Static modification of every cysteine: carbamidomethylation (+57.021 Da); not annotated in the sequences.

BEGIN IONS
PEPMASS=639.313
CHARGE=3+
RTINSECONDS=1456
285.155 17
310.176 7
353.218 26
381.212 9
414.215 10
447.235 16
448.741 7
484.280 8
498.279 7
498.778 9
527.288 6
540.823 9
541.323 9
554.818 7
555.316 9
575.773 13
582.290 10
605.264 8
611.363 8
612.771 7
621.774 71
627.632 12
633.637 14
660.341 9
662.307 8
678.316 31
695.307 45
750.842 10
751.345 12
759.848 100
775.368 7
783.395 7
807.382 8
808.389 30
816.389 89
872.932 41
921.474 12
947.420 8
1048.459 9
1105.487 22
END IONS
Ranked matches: {"GNLLYIHGTGDDNVHYK": "secure, 99%"}
Elemental formula: C85H126N24O27; Calculated mass: 1914.9224 Da; Share of listed intensity explained: 68%; Cleavages seen: 12 of 16; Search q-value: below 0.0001; Order taken from the database: G1-N2, G10-D11, N13-V14, Y16-K17
Fragment matches: {"310.176": "y(2)", "447.235": "y(3)", "660.341": "y(5)", "775.368": "y(6)", "947.420": "y(8)", "1048.459": "y(9)", "1105.487": "y(10)", "621.774": "y(11)^2", "678.316": "y(12)^2", "759.848": "y(13)^2", "816.389": "y(14)^2", "872.932": "y(15)^2", "582.290": "y(15)^3", "285.155": "b(3)", "612.771": "y(11)-H2O^2", "750.842": "y(13)-H2O^2", "807.382": "y(14)-H2O^2", "381.212": "b(4)-NH3", "633.637": "prec-NH3^3", "414.215": "int YIH", "751.345": "y(13)-H2O^2 13C"}
Likely interfering peptide: KPQEGDKIVILGGENYR [z=3] - y(6) 695.307, b(7) 783.395, y(7) 808.389, y(8) 921.474

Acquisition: The sample material stems from Flavobacterium sp. F52. The sample: material: whole cells; medium: minimal A medium with glucose. Proteolytic enzyme: trypsin. Mass spectrometer: Orbitrap Fusion.